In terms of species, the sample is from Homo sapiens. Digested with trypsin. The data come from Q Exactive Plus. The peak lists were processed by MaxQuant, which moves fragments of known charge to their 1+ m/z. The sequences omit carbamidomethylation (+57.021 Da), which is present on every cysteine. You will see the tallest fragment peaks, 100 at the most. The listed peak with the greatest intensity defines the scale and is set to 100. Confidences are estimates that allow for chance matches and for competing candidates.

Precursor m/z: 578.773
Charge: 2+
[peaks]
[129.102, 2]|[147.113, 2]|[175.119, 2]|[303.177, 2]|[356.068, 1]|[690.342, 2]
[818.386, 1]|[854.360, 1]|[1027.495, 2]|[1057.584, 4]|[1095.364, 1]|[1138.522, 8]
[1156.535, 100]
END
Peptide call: EEFYREQR
Estimated probability: 0.90
PTMs: none | Chemical formula: C50H73N15O17 | Calculated monoisotopic mass: 1155.5309 Da | Matched intensity: 83% | Bond coverage: 3 of 7 | Protein: E3 ubiquitin-protein ligase RBBP6 (RBBP6, Q7Z6E9) | Order not shown by the fragments: E2-E6
Explained peaks: {"y1": 175.119, "y2": 303.177, "b6": 854.360, "y7": 1027.495, "parent": 1156.535}